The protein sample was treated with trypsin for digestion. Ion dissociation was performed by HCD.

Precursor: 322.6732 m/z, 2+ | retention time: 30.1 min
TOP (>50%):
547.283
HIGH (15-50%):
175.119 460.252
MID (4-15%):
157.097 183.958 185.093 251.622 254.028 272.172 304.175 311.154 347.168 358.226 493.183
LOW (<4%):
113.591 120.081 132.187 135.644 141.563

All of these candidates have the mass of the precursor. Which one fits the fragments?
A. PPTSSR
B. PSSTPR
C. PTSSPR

It is B, PSSTPR. How many b and y ions match? 2 for A, 5 for B and 3 for C.

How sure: 0.90
Fragment annotation: 175.119 is y1 +R, 272.172 is y2 +P, 460.252 is y4 +ST, 547.283 is y5 +S, 185.093 is b2 +PS, 157.097 is a2